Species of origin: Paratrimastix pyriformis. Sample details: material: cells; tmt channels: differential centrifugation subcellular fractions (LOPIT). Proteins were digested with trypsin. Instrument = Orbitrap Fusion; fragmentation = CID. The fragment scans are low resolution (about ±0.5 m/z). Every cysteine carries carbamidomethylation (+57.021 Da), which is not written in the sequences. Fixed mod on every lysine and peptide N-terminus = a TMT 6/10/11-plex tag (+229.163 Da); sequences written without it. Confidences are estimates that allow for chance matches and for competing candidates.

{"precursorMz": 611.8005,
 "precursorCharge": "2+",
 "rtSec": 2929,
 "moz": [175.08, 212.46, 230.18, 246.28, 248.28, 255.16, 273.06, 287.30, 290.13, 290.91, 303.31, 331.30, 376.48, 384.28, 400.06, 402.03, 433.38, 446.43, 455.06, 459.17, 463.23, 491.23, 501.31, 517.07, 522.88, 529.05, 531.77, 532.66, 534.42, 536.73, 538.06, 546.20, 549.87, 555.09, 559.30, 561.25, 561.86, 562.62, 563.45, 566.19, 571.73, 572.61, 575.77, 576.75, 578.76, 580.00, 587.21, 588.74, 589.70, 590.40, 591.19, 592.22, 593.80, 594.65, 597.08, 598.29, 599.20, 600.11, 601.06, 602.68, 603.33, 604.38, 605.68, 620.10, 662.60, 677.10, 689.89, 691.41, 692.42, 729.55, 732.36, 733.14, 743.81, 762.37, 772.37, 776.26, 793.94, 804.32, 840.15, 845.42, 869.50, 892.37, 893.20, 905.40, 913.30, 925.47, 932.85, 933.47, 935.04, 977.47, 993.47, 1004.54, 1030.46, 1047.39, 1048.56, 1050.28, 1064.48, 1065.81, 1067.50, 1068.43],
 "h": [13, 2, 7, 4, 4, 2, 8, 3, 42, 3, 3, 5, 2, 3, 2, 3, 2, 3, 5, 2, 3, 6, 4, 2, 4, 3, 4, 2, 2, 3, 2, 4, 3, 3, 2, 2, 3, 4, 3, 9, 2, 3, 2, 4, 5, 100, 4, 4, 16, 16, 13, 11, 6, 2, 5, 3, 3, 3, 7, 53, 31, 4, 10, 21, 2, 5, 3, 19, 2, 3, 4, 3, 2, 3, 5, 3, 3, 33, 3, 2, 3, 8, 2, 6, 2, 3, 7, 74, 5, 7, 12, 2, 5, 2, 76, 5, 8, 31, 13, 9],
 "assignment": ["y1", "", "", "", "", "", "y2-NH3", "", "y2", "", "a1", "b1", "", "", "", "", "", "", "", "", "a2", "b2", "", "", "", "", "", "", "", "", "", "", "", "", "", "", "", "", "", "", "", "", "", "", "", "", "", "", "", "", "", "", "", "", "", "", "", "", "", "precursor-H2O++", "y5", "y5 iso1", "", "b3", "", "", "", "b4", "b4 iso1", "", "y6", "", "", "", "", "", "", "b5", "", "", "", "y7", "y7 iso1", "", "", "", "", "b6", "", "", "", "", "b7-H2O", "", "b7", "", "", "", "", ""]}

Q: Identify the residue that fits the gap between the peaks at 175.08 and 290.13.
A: Spacing 115.05 -> aspartate (D), residue mass 115.03.

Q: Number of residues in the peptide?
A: The peptide is 8 residues long.

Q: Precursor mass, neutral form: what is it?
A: In daltons, 1221.586, from (m/z − 1.00728) × 2.

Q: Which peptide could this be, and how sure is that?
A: TCEALEDR
Confidence in the match: firm, 99%
Runners-up: none in contention

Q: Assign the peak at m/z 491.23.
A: m/z 491.23: b2, the first 2 residues (TC), charge 1+.

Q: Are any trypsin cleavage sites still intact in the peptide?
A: There are none.

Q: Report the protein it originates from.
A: Intraflagellar transport protein 88 (PAPYR_3889, A0ABQ8UNH2), residues 379 to 386.